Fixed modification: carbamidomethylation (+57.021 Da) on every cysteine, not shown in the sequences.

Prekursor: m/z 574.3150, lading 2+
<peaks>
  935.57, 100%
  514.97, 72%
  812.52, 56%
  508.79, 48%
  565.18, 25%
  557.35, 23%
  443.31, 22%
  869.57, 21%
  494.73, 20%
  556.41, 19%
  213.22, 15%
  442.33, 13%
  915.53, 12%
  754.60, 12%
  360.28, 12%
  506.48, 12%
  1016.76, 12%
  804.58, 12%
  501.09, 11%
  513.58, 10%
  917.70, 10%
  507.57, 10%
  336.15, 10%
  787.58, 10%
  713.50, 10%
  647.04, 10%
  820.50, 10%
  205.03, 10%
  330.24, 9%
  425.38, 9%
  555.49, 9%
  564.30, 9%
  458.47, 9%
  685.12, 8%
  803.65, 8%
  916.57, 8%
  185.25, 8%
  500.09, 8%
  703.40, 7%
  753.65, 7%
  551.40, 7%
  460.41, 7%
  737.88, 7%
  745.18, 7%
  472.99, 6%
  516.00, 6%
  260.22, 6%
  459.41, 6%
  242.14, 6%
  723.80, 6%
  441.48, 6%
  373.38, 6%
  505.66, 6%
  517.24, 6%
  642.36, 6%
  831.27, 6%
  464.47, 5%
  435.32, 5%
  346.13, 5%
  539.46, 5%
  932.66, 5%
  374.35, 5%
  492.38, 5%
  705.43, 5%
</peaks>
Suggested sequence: IVDGKEAVGFL - 90%
Mods: none
Elemental formula: C53H86N12O16
Taxon: Bacillus subtilis
Cleavage: one end was not made by the enzyme
Fragment ions:
- a2, 185.25
- b2, 213.22
- y3, 336.15
- y4, 435.32
- y5, 506.48
- b10 2+ or y10-H2O 2+, 508.79
- b6, 642.36
- b7, 713.50
- b8, 812.52
- y8, 820.50
- b9, 869.57
- y9, 935.57

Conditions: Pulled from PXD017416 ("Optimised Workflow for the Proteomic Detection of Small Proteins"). Origin (species): Bacillus subtilis subsp. subtilis str. 168. Recorded for this sample: strain: 168 trp+; material: cells (intracellular proteins); extract: Arg-C digest; method: LTQ Orbitrap Elite, CID. Fragmentation method: CID. Low-resolution MS/MS; allow 0.5 m/z on fragment masses.